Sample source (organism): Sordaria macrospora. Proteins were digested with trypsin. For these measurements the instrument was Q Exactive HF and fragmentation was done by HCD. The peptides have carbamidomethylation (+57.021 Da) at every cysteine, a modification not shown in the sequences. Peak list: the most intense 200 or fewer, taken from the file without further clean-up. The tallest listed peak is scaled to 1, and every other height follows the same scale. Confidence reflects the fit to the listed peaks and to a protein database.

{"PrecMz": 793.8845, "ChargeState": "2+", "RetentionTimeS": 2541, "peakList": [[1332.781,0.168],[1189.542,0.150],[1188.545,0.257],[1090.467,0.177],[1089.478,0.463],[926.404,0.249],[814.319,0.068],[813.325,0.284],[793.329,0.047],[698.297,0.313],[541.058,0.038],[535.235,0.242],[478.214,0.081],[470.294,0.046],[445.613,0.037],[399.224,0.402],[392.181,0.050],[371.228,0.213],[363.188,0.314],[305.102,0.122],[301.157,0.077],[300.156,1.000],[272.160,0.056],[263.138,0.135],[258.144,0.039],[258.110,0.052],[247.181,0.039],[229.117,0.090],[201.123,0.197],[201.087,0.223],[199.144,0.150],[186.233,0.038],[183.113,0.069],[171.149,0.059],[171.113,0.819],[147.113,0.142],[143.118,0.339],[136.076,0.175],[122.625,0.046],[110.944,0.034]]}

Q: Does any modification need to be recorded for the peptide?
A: Yep: deamidation on N11.

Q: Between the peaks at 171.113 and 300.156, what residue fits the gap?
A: Observed difference: 129.043. Matching residue: glutamate (E). Residue mass: 129.043.

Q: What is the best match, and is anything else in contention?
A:
1. VAEVVYIDYGN(+0.98)SEK (prob. 99%)

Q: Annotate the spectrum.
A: 136.076 Imm-Y | 143.118 a2 | 147.113 y1 | 171.113 b2 | 171.149 int(VV-CO) | 199.144 int(VV) | 201.087 int(AE) | 201.123 int(EV-CO) | 229.117 int(EV) | 258.144 y2-H2O | 263.138 int(VY) | 272.160 a3 | 300.156 b3 | 301.157 b3 iso1 | 363.188 y3 | 371.228 a4 | 392.181 int(YID) | 399.224 b4 | 478.214 y4 | 535.235 y5 | 698.297 y6 | 813.325 y7 | 926.404 y8 | 1089.478 y9 | 1188.545 y10 | 1189.542 y10 iso1

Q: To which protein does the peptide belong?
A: Probable endonuclease LCL3 (SMACR_05033, A0A8S9A2R0), residues 727 to 740.

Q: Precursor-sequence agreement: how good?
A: m/z (calc) = 793.8829; error = +2.1 ppm.